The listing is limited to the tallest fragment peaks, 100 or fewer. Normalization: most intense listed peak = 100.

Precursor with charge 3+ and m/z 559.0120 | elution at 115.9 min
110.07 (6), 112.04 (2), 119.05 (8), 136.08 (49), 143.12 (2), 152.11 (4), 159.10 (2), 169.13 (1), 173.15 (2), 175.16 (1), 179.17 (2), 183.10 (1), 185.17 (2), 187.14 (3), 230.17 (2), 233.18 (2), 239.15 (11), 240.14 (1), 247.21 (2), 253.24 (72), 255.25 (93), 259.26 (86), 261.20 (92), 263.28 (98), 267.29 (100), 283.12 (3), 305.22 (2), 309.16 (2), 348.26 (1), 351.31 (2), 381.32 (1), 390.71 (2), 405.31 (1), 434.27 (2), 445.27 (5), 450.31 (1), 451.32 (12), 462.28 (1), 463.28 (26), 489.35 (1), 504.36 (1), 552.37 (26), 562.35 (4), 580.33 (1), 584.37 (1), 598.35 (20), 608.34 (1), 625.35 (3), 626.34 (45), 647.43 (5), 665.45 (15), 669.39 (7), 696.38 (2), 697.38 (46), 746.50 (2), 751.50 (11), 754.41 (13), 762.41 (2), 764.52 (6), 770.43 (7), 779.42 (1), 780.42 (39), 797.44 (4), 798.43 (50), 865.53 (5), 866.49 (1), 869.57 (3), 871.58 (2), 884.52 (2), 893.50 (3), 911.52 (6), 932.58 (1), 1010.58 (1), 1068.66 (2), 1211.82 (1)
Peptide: [+304.2071]-ASYATIVLTK[+304.2071]
Posterior probability: 99%
Calculated monoisotopic mass: 1674.0213 Da | Intensity explained: 35% | Bond coverage: 8 of 9 | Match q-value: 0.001 | Measured neutral mass: 1674.014 Da | Residues whose order the peaks leave open: A1-S2
Peak assignments:
- b(5)+, 798.43
- imm. Y, 136.08
- b(4)+, 697.38
- b(3)+, 626.34
- b(5)-H2O+, 780.42
- y(2)+, 552.37
- b(2)+, 463.28
- a(3)+, 598.35
- y(3)+, 665.45
- y(1)+, 451.32
- a(5)+, 770.43
- a(4)+, 669.39
- y(4)+, 764.52
- b(6)+, 911.52
- b(2)-H2O+, 445.27
- b(6)-H2O+, 893.50
- b(3)-H2O+, 608.34
- a(1)+, 348.26
- b(7)+, 1010.58

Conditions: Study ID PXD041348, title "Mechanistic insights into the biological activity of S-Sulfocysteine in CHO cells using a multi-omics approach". This one is from Cricetulus griseus. Experimental condition: run type: fraction series; strain: CHO-K1 GS; material: cells; extract: tryptic peptides, high pH reversed-phase fraction; fraction: fraction 4. Proteins were digested with trypsin. The measurements were made on timsTOF Pro.